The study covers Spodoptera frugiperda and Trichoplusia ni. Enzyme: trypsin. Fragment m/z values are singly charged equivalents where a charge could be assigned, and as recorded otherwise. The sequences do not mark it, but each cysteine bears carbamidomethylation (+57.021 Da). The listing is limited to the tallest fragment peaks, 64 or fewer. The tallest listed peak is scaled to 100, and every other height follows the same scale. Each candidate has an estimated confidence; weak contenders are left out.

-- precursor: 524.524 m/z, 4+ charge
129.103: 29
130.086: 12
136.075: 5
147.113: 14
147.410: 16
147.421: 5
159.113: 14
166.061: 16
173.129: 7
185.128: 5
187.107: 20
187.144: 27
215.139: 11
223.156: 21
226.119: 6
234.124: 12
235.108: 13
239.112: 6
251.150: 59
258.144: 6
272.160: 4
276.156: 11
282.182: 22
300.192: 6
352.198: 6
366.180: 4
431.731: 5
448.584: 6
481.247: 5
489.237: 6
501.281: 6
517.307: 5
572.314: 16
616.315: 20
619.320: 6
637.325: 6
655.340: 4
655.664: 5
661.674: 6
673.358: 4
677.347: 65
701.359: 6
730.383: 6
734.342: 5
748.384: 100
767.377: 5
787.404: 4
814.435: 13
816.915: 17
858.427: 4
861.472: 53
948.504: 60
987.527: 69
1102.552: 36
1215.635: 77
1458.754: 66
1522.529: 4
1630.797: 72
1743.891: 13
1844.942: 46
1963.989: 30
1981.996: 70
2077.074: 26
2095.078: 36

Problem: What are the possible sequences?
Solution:
- LHTLGDDKLDNRAEIQEK (very strong)

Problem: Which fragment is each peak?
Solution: 129.103 y1-H2O+, 130.086 y1-NH3+, 147.113 y1+, 187.144 int(TL-CO), 215.139 int(TL), 223.156 a2+, 239.112 int(HT), 251.150 b2+, 258.144 y2-H2O+, 272.160 int(TLG), 276.156 y2+, 352.198 b3+, 431.731 b8-H2O++, 448.584 y11+++, 517.307 y4+, 619.320 b6-H2O+, 637.325 b6+, 734.342 b7-H2O+, 787.404 y13++, 987.527 y8+, 1102.552 y9+, 1215.635 y10+, 1458.754 y12+, 1630.797 y14+, 1743.891 y15+, 1844.942 y16+, 1963.989 y17-H2O+, 1981.996 y17+, 2095.078 prec+

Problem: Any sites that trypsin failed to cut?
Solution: Missed cleavage count: 2; located after K8 and R12.